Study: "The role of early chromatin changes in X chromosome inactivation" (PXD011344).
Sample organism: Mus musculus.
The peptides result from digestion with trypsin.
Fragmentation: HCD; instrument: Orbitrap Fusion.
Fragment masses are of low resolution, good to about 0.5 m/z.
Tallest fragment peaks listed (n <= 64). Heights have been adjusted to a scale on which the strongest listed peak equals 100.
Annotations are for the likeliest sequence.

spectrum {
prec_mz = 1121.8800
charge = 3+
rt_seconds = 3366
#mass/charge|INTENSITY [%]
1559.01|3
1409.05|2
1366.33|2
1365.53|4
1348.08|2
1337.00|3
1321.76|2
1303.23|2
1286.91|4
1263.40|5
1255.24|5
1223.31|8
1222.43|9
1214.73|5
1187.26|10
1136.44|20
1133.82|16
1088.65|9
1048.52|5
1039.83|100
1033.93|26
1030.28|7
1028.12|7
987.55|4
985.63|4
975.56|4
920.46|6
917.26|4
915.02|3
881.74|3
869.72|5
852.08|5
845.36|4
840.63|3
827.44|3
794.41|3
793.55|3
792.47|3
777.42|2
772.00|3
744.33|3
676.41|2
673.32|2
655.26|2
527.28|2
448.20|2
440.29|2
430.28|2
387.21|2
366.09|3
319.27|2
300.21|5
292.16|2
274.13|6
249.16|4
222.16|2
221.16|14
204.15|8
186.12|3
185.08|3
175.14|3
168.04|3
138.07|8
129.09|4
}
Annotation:
319.27	y3 +TAK
448.20	y4 +E
792.47	y7 +TNE
920.46	y8 +Q
1048.52	y9 +Q
917.26	y16++
1136.44	y20++
1365.53	y25++
1409.05	y26++ +S
1088.65	y30+++
249.16	b2 +TF
129.09	y1-H2O
430.28	y4-H2O
673.32	y6-H2O
221.16	a2
1222.43	y22++ or b23++
Interpretation: TFPSDSGTQATPDLLKGQQELTQQTNEETAK (90%)
Calculated monoisotopic mass: 3362.6114 Da | Precursor error: +2.0 ppm | Bonds covered: 11 of 30 | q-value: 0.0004 | From protein: Cgnl1 protein (Cgnl1, B2RY19) | Protein positions: 523-553 | Taxon: Mus musculus | Order taken from the database: P3-D5, G7-T11, P12-L15, K16-T22, T25-E27, T29-K31